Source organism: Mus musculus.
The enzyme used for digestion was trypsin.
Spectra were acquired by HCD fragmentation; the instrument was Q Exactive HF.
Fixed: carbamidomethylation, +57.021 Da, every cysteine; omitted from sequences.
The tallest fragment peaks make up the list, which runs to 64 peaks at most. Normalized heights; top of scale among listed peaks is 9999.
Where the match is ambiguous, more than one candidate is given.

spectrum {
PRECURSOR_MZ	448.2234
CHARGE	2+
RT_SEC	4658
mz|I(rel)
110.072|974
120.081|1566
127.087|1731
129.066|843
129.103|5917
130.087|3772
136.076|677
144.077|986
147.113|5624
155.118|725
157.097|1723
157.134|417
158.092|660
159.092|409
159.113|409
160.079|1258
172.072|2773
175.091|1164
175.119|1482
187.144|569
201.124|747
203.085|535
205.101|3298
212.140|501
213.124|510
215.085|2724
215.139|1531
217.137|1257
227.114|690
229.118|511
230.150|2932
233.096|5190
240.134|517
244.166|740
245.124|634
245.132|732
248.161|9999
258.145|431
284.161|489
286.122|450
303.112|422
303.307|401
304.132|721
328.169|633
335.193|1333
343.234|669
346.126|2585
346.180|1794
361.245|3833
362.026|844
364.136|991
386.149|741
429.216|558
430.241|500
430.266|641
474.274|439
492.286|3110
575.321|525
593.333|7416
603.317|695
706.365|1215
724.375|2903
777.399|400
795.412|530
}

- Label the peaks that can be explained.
  147.113 = y1, 248.161 = y2, 361.245 = y3, 492.286 = y4, 593.333 = y5, 724.375 = y6, 795.412 = y7, 172.072 = b2, 303.112 = b3, 129.103 = y1-H2O, 130.087 = y1-NH3, 230.150 = y2-H2O, 343.234 = y3-H2O, 474.274 = y4-H2O, 575.321 = y5-H2O, 706.365 = y6-H2O, 777.399 = y7-H2O, 386.149 = b4-H2O, 144.077 = a2, 175.091 = internal AM-CO, 187.144 = internal LT-CO, 203.085 = internal AM, 205.101 = internal MT-CO, 215.085 = internal MT-H2O, 215.139 = internal LT, 217.137 = internal ML-CO, 233.096 = internal MT, 245.132 = internal ML, 286.122 = internal AMT-H2O, 304.132 = internal AMT, 328.169 = internal TML-H2O, 346.126 = internal MTM-H2O, 346.180 = internal TML, 364.136 = internal MTM

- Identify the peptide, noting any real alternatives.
  (+43.01)-GAMTMLTK
Est. probability: 90%
Runners-up: n/a

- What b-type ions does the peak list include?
  b2 and b3.

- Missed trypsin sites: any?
  Count: 0.

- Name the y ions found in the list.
  y1, y2, y3, y4, y5, y6 and y7.